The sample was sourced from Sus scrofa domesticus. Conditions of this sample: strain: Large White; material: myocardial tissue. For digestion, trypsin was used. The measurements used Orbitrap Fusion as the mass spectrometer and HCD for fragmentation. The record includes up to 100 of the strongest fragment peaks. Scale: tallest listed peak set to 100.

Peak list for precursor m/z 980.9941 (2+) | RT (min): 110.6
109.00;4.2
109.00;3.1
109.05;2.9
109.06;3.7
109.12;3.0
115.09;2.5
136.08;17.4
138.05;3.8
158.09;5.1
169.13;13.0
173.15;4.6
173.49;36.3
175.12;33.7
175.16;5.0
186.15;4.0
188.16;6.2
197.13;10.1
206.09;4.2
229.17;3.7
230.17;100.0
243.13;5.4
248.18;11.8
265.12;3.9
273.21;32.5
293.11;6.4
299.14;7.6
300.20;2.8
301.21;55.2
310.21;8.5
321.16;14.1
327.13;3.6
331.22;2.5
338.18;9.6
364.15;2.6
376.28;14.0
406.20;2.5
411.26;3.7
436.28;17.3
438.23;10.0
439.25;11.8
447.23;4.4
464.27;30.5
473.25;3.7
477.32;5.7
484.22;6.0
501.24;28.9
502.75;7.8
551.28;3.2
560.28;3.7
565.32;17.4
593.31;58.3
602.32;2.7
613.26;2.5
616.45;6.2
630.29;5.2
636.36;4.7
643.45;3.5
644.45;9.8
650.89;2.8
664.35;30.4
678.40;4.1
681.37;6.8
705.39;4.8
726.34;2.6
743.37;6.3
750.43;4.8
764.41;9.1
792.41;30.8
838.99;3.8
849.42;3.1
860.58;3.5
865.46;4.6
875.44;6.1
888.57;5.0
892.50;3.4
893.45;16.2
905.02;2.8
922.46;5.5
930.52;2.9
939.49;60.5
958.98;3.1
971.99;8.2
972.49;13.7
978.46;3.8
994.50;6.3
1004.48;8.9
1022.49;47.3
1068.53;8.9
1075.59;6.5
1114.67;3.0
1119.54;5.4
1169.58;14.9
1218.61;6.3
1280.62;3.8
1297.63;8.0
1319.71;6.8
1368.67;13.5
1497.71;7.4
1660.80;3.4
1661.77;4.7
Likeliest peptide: [TMT6plex]-AYEAQTEPVLEYYR (99%)
Modified residues: a TMT 6/10/11-plex tag on the N-terminus
Cleavages seen: 13 of 13
Taxon: Sus scrofa
Residues the ladder does not order: none
Peak annotations: 136.08 immonium Y, 158.09 y(1)-NH3, 169.13 internal PV-CO, 175.12 y(1), 197.13 internal PV, 230.17 tag ion, 243.13 internal LE, 265.12 internal YE-CO, 273.21 a(1), 293.11 internal YE, 299.14 internal YY-CO, 301.21 b(1), 310.21 internal PVL, 321.16 y(2)-NH3, 327.13 internal YY, 338.18 y(2), 364.15 internal YEA, 406.20 internal LEY, 436.28 a(2), 439.25 internal EPVL, 464.27 b(2), 484.22 y(3)-NH3, 501.24 y(3), 565.32 a(3), 593.31 b(3), 602.32 internal PVLEY, 613.26 y(4)-NH3, 630.29 y(4), 636.36 a(4), 664.35 b(4), 726.34 y(5)-NH3, 743.37 y(5), 764.41 a(5), 792.41 b(5), 865.46 a(6), 875.44 b(6)-H2O, 893.45 b(6), 922.46 y(7)-NH3, 939.49 y(7), 971.99 p-H2O^2+, 972.49 p-NH3^2+, 994.50 a(7), 1004.48 b(7)-H2O, 1022.49 b(7), 1068.53 y(8), 1119.54 b(8), 1169.58 y(9), 1218.61 b(9), 1280.62 y(10)-NH3, 1297.63 y(10), 1368.67 y(11), 1497.71 y(12)